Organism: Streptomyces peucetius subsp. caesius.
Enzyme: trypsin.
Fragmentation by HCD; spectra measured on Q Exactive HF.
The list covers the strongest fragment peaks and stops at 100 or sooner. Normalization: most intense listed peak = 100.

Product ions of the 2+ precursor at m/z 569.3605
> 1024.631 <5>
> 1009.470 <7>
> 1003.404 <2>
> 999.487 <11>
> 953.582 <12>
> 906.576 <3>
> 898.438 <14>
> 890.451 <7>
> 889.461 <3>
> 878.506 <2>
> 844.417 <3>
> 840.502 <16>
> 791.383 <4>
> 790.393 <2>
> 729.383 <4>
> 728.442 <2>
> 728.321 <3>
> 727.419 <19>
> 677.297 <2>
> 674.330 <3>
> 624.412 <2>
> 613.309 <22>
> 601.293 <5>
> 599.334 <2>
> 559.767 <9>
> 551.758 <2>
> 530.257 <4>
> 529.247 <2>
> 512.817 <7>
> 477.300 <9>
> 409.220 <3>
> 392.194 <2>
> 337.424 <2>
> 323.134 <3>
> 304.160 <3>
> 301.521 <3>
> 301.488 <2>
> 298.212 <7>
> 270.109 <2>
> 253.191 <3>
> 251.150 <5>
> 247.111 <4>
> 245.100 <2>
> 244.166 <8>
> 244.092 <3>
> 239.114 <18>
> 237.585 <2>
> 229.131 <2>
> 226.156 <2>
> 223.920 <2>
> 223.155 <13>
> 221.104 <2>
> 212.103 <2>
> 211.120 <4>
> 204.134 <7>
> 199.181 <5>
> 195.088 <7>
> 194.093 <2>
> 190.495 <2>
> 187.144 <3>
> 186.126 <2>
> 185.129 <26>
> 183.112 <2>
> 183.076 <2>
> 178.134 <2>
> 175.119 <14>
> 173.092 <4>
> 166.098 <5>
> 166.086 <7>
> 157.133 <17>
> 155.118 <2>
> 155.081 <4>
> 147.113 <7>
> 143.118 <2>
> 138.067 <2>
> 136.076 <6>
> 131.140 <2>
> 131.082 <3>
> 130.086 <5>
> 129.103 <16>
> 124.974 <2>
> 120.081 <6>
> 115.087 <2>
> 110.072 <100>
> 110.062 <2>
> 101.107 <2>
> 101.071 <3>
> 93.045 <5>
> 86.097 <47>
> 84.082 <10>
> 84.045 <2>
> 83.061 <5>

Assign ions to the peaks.
84.082 immonium K-NH3 | 86.097 immonium L/I | 101.107 immonium K | 129.103 y(1)-H2O | 130.086 y(1)-NH3 | 147.113 y(1) | 157.133 a(2) | 185.129 b(2) | 186.126 y(2)-H2O | 204.134 y(2) | 298.212 b(3) | 477.300 y(9)++ | 512.817 y(10)++ | 624.412 b(6) | 727.419 y(7) | 840.502 y(8) | 953.582 y(9) | 1024.631 y(10)

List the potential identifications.
IALIGRPNVGK
Posterior probability: 99%
Looks chimeric with: HTGLDGFYAR (2+), giving 175.119 y(1) | 239.114 b(2) | 409.220 b(4) | 613.309 y(5) | 898.438 y(8) | 999.487 y(9)